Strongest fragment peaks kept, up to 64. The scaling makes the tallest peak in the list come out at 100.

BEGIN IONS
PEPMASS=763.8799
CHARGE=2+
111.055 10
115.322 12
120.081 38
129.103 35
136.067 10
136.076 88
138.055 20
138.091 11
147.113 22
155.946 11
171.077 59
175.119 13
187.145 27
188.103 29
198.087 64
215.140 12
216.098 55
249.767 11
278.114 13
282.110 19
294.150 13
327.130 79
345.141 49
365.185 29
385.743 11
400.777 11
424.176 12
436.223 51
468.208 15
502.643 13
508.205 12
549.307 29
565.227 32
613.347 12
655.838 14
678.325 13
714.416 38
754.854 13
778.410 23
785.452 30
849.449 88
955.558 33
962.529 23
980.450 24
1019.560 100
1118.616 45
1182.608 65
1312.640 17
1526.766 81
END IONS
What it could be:
- [Carbamidomethyl]-ASEYGLATQIAAM[Oxidation]K (confidence 0.75)
Measured neutral mass: 1525.745 Da
Matched peaks:
129.103 → y1-H2O
136.076 → immonium Y
147.113 → y1
188.103 → a2
198.087 → b2-H2O
216.098 → b2
294.150 → y2
327.130 → b3-H2O
345.141 → b3
365.185 → y3
436.223 → y4
508.205 → b4
549.307 → y5
565.227 → b5
714.416 → y7-CH4SO
778.410 → y7
785.452 → y8-CH4SO
849.449 → y8
955.558 → y10-CH4SO
962.529 → y9
1019.560 → y10
1118.616 → y11-CH4SO
1182.608 → y11

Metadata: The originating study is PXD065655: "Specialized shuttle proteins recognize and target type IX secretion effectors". Biological source: Flavobacterium johnsoniae. Sample details: strain: CJ1827 (streptomycin-resistant derivative of ATCC 17061); material: cell lysate; medium: Casitone Yeast Extract (CYE); extract: anti-GFP co-immunoprecipitation after DSSO cross-linking. The protein sample was treated with trypsin for digestion. Spectra were acquired on Q Exactive Plus. These are deconvoluted peaks, so an ion of higher charge, the precursor included, can appear at its 1+ m/z.